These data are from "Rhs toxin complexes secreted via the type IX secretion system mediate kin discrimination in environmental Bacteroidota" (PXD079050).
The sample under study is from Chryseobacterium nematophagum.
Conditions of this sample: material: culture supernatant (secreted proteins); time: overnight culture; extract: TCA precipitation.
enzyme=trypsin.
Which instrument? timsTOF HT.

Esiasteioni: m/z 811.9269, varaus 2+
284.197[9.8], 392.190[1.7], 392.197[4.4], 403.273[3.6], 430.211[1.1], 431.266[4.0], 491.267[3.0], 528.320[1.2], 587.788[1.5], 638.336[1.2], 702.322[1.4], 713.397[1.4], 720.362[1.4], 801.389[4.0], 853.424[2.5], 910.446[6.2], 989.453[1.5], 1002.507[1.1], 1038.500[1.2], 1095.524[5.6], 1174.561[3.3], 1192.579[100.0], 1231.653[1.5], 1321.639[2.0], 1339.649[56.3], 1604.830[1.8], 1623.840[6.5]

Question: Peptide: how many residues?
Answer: 16 amino acid residues.

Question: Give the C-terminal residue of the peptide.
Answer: Lysine (K)

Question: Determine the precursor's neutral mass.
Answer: Taking the proton mass 1.00728 off the m/z and then multiplying by 2 gives 1621.839 Da.

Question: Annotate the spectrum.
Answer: {"392.197": "y4", "491.267": "y5", "638.336": "y6", "853.424": "y8", "910.446": "y9", "1038.500": "y10", "1095.524": "y11", "1192.579": "y12", "1339.649": "y13", "284.197": "b3", "431.266": "b4", "528.320": "b5", "713.397": "b7", "1231.653": "b12", "1174.561": "y12-H2O", "587.788": "y12-H2O++", "1321.639": "y13-H2O", "403.273": "a4", "430.211": "internal FPGQ"}

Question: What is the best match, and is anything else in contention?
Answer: ALVFPGQGSQFVGMGK, confident, 99%